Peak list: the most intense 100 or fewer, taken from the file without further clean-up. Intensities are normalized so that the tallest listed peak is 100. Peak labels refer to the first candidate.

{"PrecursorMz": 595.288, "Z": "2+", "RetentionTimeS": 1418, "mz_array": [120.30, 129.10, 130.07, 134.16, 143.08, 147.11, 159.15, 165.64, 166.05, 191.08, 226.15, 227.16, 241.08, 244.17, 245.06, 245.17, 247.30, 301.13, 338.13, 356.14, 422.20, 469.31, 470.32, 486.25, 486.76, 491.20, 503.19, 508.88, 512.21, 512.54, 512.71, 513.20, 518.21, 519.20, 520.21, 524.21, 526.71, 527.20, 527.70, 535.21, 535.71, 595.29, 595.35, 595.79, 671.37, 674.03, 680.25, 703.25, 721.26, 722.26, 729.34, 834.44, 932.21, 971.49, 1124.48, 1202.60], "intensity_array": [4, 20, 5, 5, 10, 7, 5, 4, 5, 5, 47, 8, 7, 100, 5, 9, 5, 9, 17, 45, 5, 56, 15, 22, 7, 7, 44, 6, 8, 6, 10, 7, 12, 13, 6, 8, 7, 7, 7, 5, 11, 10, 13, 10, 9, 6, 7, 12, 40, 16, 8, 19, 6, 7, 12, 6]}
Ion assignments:
  147.11 y(1) +K
  244.17 y(2) +P
  469.31 y(4) +PK
  671.37 y(6) +SD
  834.44 y(7) +Y
  971.49 y(8) +H
  486.25 y(8)(2+)
  356.14 b(3) +SMH
  519.20 b(4) +Y
  721.26 b(6) +SD
  129.10 y(1)-18
  226.15 y(2)-18
  338.13 b(3)-18
  703.25 b(6)-18
  191.08 a(2)
  595.29 precursor(2+)
  301.13 internal HY
  503.19 internal HYSD
  227.16 y(2)-18 iso1
  245.17 y(2) iso1
  470.32 y(4) iso1
  486.76 y(8)(2+) iso1
  520.21 b(4) iso1
  595.79 precursor(2+) iso1
  722.26 b(6) iso1
Matches:
1) SMHYSDPKPK [99%]
PTMs: none
Molecular formula: C52H80N14O16S
Explained intensity: 72%
Backbone bonds with an ion: 6 of 9
Protein match: RNA-binding protein 10 (RBM10, P98175)
Location: 203-212
Organism: Homo sapiens
Measured neutral mass: 1188.561 Da
Stretches of unproven order: S1-M2, S5-D6, P7-K8

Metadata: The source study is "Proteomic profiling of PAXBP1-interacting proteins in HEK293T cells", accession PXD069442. organism=Homo sapiens. Sample details: strain: HEK293T; material: cells; extract: in-gel tryptic digest of gel slices. Proteins were proteolysed with trypsin. Data were collected with HCD fragmentation on Orbitrap Fusion.